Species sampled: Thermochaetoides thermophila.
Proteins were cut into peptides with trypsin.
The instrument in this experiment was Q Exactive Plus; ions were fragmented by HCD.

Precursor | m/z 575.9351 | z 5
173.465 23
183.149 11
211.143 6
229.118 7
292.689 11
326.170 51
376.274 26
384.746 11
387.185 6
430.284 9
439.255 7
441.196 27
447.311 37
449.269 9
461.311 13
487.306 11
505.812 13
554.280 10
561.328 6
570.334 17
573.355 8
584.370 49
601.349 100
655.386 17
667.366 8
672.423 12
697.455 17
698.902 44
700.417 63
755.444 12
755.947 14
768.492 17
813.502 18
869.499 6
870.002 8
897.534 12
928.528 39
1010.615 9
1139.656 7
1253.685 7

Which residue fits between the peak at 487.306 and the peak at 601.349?
A difference of 114.043 is observed; it matches asparagine (N), residue mass 114.043.

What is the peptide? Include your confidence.
[TMT6plex]-SLGNVIDPLDIISGIELEALHAK[TMT6plex]
Posterior probability: 99%

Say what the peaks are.
376.274 = y1, 447.311 = y2, 584.370 = y3, 292.689 = y3(2+), 697.455 = y4, 768.492 = y5, 384.746 = y5(2+), 897.534 = y6, 449.269 = y6(2+), 1010.615 = y7, 505.812 = y7(2+), 1139.656 = y8, 570.334 = y8(2+), 655.386 = y10(2+), 698.902 = y11(2+), 755.444 = y12(2+), 869.499 = y14(2+), 430.284 = b2, 487.306 = b3, 601.349 = b4, 700.417 = b5, 813.502 = b6, 928.528 = b7, 1253.685 = b10, 561.328 = y8-H2O(2+), 573.355 = a4, 672.423 = a5, 183.149 = PL-CO internal, 211.143 = PL internal, 229.118 = ID internal, 326.170 = IDP internal, 387.185 = SGIE internal, 439.255 = IDPL internal, 441.196 = DPLD internal, 755.947 = y12(2+) 13C, 870.002 = y14(2+) 13C

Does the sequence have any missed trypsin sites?
The peptide contains none.